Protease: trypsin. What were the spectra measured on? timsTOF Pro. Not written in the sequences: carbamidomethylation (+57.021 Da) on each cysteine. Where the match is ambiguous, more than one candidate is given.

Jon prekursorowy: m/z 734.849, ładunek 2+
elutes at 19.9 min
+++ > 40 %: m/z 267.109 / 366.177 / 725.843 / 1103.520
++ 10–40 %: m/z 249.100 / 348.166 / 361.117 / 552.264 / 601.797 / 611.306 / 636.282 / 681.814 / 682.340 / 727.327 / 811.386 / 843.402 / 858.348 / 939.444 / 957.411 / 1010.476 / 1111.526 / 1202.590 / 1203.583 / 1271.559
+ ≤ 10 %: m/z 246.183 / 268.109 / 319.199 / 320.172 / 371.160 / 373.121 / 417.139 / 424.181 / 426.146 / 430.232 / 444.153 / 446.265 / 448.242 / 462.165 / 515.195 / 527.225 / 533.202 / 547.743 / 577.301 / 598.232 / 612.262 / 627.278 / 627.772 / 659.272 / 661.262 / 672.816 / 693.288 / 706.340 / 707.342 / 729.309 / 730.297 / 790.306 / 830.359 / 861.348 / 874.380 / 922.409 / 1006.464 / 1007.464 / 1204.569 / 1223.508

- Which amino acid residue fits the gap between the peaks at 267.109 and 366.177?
  The difference is 99.068, which corresponds to valine (V), residue mass 99.068.

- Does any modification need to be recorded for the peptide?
  No reportable modification.

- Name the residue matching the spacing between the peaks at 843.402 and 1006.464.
  Taking the difference yields 163.062, in agreement with tyrosine (Y), residue mass 163.063.

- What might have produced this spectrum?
  EHVPYHEMAEVK (99%)

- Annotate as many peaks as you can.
  246.183 y2, 446.265 y4, 577.301 y5, 706.340 y6, 843.402 y7, 1006.464 y8, 1103.520 y9, 552.264 y9++, 1202.590 y10, 601.797 y10++, 267.109 b2, 366.177 b3, 547.743 b9++, 1223.508 b10, 612.262 b10++, 249.100 b2-H2O, 348.166 b3-H2O, 874.380 b7-H2O, 725.843 prec-H2O++, 527.225 internal PYHE, 1007.464 y8 isotope, 1203.583 y10 isotope

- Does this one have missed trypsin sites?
  None present.

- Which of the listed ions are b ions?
  b2, b3, b9 and b10.

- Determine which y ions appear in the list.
  y2, y4, y5, y6, y7, y8, y9 and y10.

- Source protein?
  LIM zinc-binding domain-containing protein (EDS130_LOCUS6052, A0A813UNM4, Adineta ricciae), residues 100 to 111; the same sequence is also encoded elsewhere (other genes: 14).